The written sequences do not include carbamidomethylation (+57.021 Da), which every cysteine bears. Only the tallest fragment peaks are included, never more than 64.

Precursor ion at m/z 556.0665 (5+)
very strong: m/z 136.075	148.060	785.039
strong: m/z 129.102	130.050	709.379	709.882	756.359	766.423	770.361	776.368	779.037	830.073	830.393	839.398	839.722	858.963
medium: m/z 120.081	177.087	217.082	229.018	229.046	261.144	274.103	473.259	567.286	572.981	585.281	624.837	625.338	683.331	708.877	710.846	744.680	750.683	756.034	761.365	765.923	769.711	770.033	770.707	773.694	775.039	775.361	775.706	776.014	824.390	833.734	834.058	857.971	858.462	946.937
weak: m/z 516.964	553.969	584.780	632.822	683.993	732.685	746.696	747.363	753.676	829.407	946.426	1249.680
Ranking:
#1 KETRASERAEMMELNDRFASYIE, probability 0.90
Modifications: none
Molecular formula: C116H186N34O41S2
Precursor mass error: +0.2 ppm
Matched intensity: 37%
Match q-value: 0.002
Protein match: Glial fibrillary acidic protein (GFAP, P14136)
Protein positions: 63-85
Order taken from the database: K1-M12, L14-D16, F18-A19
Labelled peaks:
mz,ion
148.060,y1
261.144,y2
710.846,b12++
775.361,b13++
946.426,b16++
683.331,b17+++
756.034,b19+++
785.039,b20+++
839.398,b21+++
130.050,y1-H2O
120.081,imm F
136.075,imm Y

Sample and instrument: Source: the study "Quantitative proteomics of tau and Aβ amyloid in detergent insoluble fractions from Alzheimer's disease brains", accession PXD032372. The sample is from Homo sapiens. Recorded for this sample: material: frontal cortex; clinical group: Alzheimer's disease. Digestion: Lys-N. Instrument: Orbitrap Eclipse, HCD.